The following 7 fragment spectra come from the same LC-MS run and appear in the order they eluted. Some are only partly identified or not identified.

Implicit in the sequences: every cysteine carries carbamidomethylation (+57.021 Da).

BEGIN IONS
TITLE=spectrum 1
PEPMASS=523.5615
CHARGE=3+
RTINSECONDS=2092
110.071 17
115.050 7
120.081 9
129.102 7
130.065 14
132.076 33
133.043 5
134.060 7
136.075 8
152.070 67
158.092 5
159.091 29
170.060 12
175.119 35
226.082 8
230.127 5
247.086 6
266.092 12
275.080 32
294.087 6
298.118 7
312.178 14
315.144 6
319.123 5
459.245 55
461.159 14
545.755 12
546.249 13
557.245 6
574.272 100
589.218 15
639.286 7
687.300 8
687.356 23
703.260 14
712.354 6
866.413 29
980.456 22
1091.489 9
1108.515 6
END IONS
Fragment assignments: no assignments
Best hit: no reliable match

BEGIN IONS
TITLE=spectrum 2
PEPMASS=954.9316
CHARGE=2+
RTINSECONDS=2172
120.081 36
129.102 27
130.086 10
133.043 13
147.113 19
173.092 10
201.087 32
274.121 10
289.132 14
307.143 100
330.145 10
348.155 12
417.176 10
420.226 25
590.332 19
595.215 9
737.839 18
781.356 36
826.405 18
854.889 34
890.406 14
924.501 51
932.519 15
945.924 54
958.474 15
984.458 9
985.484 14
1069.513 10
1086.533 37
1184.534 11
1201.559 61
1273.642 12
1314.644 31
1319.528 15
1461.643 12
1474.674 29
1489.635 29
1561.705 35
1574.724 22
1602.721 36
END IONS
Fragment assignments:
120.081  immonium F
129.102  y1-H2O+
130.086  y1-NH3+
133.043  immonium C(cam)
147.113  y1+
173.092  a2+
201.087  b2+
274.121  internal-CI
289.132  y2-H2O+
307.143  y2+
330.145  b3-H2O+
348.155  b3+
417.176  b4-H2O+
420.226  y3+
590.332  y5+
595.215  b5+
737.839  y12++
781.356  y13++
854.889  y14++
890.406  y15++
945.924  parent-H2O++
958.474  y8+
1069.513  y9-NH3+
1086.533  y9+
1184.534  y10-NH3+
1201.559  y10+
1314.644  y11+
1319.528  b11+
1461.643  a13+
1474.674  y12+
1489.635  b13+
1561.705  y13+
1574.724  a14+
1602.721  b14+
Best hit: EAFSCIDQN(-nh3)RDGIICK
Conf.: moderate, 65%
Runners-up: EAFSCIDQ(-nh3)NRDGIICK (very weak, 5%)
The fragments leave the site open.

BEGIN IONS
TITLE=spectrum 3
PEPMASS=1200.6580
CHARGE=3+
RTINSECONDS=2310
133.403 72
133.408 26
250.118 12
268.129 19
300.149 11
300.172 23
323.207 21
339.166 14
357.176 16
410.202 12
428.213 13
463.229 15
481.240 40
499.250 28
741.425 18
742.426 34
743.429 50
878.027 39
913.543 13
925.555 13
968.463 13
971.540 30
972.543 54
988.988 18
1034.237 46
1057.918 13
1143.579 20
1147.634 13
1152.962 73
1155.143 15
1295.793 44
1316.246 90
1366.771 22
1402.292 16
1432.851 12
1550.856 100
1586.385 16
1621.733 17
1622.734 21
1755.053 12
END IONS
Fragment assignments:
323.207  internal-PPK
357.176  internal-APST
410.202  b5-H2O+
428.213  b5+
481.240  b6-H2O+
499.250  b6+
878.027  y16++
913.543  y17++
968.463  b11+
1143.579  b24-H2O++
1152.962  y34+++
1155.143  y22++
1295.793  y12+
1316.246  y25++
1366.771  y26++
1402.292  y27++
1432.851  y13+
1550.856  y30++
1586.385  y31++
1755.053  y16+
Best hit: AAPSTAPAEATPPKPGEAEAPPKHPGVLKVEAILEK picked at isotope +1
Conf.: strong, 90%
Runners-up: nothing close
Calculated monoisotopic mass: 3597.9406 Da; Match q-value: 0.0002; From protein: BAG family molecular chaperone regulator 3 (BAG3, O95817); Location: 396-431; Residues whose order the peaks leave open: P3-T5, P7-E9, P12-K14, P15-E19, P21-K23, P25-K36

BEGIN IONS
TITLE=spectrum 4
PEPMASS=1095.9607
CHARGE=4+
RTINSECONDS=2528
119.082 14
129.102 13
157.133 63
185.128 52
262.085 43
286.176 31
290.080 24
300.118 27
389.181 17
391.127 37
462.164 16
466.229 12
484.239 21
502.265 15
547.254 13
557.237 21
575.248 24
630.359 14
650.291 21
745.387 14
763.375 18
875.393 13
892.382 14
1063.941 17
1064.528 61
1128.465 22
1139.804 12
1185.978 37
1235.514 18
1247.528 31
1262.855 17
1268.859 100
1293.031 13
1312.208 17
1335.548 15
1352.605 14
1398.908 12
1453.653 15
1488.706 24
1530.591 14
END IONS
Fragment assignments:
129.102  y1-H2O+
157.133  a2+
185.128  b2+
262.085  internal-TC
286.176  b3+
290.080  internal-CE
389.181  internal-PGYA
391.127  internal-TCE
484.239  y8++
502.265  internal-PGYAL
547.254  a5+
557.237  b5-H2O+
575.248  b5+
630.359  internal-PGYALK
650.291  y5+
763.375  y6+
892.382  b8+
1063.941  y18++
1128.465  y19++
1185.978  y20++
1235.514  y21++
1268.859  y33+++
1293.031  y22++
1352.605  y11+
1398.908  y36+++
1453.653  y12+
1530.591  y26++
Best hit: ALTCEPGYALKDGECEDVDECAM(ox)GTHTCQPGFLCQNTK picked at isotope +2
Conf.: strong, 85%
Runners-up: nothing close
Calculated monoisotopic mass: 4377.8051 Da; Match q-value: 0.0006; From protein: Fibulin-2 (FBLN2, P98095); Location: 748-785; Residues whose order the peaks leave open: A1-L2, C4-E5, P6-Y8, A9-D12, G13-E16, C21-H26, C28-P30, G31-F32, C34-K38

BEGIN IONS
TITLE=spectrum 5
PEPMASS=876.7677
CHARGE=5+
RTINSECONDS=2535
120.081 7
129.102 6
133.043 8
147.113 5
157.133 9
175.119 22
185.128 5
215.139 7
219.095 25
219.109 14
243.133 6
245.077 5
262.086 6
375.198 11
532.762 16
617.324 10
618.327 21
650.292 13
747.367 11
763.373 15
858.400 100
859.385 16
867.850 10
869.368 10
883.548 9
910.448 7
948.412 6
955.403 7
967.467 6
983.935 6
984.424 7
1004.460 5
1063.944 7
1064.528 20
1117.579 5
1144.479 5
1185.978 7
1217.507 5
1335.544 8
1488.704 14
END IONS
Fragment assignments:
120.081  immonium F
129.102  y1-H2O+
133.043  immonium C(cam)
147.113  y1+
157.133  a2+
185.128  b2+
532.762  y9++
650.292  y5+
763.373  y6+
910.448  y7+
948.412  y16++
955.403  b17++
967.467  y8+
983.935  y17++
1063.944  y18++
1064.528  y9+
1185.978  y20++
1217.507  y31+++
1335.544  b24-H2O++
Best hit: ALTCEPGYALKDGECEDVDECAM(ox)GTHTCQPGFLCQNTK picked at isotope +1
Conf.: strong, 85%
Runners-up: ALTCEPGYALKDGECEDVDECAMGTH(ox)TCQPGFLCQNTK picked at isotope +1 (very weak, 5%)
The fragments leave the site open.
Calculated monoisotopic mass: 4377.8051 Da; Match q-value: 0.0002; From protein: Fibulin-2 (FBLN2, P98095); Location: 748-785; Residues whose order the peaks leave open: A1-L2, T3-G7, Y8-D17, D19-E20, M23-Q29, C34-T37

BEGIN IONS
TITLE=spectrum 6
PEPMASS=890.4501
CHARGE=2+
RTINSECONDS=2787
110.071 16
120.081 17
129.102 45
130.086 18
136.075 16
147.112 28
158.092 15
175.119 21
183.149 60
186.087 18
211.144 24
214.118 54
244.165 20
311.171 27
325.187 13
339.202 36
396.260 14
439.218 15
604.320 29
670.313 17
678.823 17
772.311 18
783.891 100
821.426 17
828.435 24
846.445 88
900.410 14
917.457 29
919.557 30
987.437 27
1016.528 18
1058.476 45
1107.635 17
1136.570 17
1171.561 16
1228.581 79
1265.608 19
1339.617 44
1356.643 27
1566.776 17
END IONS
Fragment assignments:
129.102  y1-H2O+
130.086  y1-NH3+
136.075  immonium Y
147.112  y1+
158.092  internal-QG-CO
183.149  internal-PI-CO
186.087  internal-QG
211.144  internal-PI
214.118  b2+
311.171  b3+
325.187  internal-NPI
339.202  internal-PIQ
439.218  y3+
670.313  y11-NH3++
678.823  y11++
772.311  y5+
783.891  y13++
900.410  y6+
987.437  y7+
1058.476  y8+
1171.561  y9+
1228.581  y10+
1339.617  y11-NH3+
1356.643  y11+
1566.776  y13+
Best hit: VNPIQGLASKW(diox)DYEK
Conf.: strong, 85%
Runners-up: nothing close
Calculated monoisotopic mass: 1778.8839 Da; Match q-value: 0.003; From protein: Cytochrome c oxidase subunit 4 isoform 1, mitochondrial (COX4I1, P13073); Location: 150-164; Residues whose order the peaks leave open: V1-N2, W11-D12, Y13-E14

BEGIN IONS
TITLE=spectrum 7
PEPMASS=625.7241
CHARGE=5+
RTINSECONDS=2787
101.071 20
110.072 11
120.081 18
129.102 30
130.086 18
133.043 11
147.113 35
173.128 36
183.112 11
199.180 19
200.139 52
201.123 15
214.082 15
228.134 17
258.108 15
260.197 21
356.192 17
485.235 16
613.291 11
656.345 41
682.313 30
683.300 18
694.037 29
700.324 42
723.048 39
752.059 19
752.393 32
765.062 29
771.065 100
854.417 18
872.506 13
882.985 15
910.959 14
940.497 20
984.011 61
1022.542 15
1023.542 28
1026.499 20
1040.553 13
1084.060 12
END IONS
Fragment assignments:
101.071  immonium Q
110.072  immonium H
129.102  y1-H2O+
130.086  y1-NH3+
147.113  y1+
173.128  internal-SL-CO
183.112  internal-SL-H2O
200.139  a2+
201.123  internal-SL
228.134  b2+
258.108  internal-QE
260.197  y2+
356.192  b3+
485.235  b4+
613.291  b5+
656.345  y16+++
682.313  b6-H2O+
683.300  b6-NH3+
694.037  y17+++
700.324  b6+
723.048  y18+++
752.059  y19+++
752.393  y19+++ M+1
771.065  y20+++
872.506  y7+
882.985  y14++
940.497  y15++
984.011  y16++
1040.553  y17++
1084.060  y18++
Best hit: NLQEQSLGSSLSDNEDRIHKQEELIIK picked at isotope +1
Conf.: very strong, 99%
Runners-up: nothing close
Calculated monoisotopic mass: 3122.5844 Da; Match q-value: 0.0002; From protein: Coiled-coil domain-containing protein 141 (CCDC141, Q6ZP82); Location: 271-297; Residues whose order the peaks leave open: N1-L2, N14-K20, Q21-I25

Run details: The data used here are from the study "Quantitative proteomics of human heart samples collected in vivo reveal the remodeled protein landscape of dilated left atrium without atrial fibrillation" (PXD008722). The biological source of the sample is Homo sapiens. Experimental condition: material: right atrium biopsy; clinical group: mitral valve regurgitation; fraction: 4. Protease used: trypsin. The spectra come from Q Exactive, and fragmentation was by HCD.